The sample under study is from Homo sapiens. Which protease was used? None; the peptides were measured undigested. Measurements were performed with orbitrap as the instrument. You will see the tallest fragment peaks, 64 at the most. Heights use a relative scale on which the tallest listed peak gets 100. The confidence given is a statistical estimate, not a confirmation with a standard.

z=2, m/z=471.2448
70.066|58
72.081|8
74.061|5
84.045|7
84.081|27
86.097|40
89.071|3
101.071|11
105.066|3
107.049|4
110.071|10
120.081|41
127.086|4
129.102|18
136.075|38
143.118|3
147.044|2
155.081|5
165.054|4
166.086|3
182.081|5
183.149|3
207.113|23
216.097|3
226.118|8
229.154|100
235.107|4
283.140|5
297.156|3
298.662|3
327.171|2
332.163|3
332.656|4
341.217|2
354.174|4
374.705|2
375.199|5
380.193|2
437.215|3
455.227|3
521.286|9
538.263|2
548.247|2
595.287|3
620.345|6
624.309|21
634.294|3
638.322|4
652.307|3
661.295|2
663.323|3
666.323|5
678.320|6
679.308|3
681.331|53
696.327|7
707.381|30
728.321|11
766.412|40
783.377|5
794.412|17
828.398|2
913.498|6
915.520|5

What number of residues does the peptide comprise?
It contains 8 residues.

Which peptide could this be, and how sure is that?
AYSVARQF - 85% / another sequence or form - 15%

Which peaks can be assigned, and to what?
166.086  y1
521.286  y4
620.345  y5
707.381  y6
235.107  b2
380.193  b7-NH3++
207.113  a2
72.081  V immonium
84.045  Q-NH3 immonium
101.071  Q immonium
120.081  F immonium
136.075  Y immonium

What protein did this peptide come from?
Voltage-gated potassium channel subunit beta-1 (KCNAB1, Q14722), residues 250 to 257; the same sequence is also encoded elsewhere (other genes: 1).

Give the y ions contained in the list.
y1, y4, y5 and y6.

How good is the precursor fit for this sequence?
Theoretical m/z = 471.2456, thus error = -1.7 ppm.